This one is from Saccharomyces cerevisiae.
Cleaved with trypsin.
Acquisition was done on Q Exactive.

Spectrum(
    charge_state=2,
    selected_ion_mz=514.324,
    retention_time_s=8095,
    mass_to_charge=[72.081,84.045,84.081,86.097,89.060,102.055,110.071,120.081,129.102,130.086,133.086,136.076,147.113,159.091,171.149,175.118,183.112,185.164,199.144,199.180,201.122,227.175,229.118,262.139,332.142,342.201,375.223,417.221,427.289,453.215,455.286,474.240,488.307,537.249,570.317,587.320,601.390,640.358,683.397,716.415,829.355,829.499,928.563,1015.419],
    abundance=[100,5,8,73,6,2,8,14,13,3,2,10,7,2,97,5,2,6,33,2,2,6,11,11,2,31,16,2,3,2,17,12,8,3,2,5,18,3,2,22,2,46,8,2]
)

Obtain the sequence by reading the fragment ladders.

At charge 2+, a precursor m/z of 514.324 gives a neutral mass of 1026.633 Da.

In the y series, reading runs from the C-terminus and begins at water plus a proton (19.018):
y1 147.113: +128.095 = K
y2 262.139: +115.026 = D
y3 375.223: +113.084 = L/I
y4 488.307: +113.084 = L/I
y5 601.390: +113.083 = L/I
y6 716.415: +115.025 = D
y7 829.499: +113.084 = L/I
y8 928.563: +99.064 = V
Step from the final y ion to the whole peptide (MH+): 99.08 = V

Matched peptide: VVIDLLLDK. Calculated mass: 1026.632 Da. Note that the steps do not separate L from I.

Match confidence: secure
Assignments: 72.081 imm(V), 84.081 imm(K-NH3), 86.097 imm(L/I), 129.102 y1-H2O, 130.086 y1-NH3, 147.113 y1, 171.149 a2, 199.144 b2, 199.180 internal LL-CO, 201.122 internal ID-CO, 227.175 internal LL, 229.118 internal ID, 262.139 y2, 342.201 internal IDL, 375.223 y3, 455.286 internal IDLL, 488.307 y4, 601.390 y5, 716.415 y6, 829.499 y7, 928.563 y8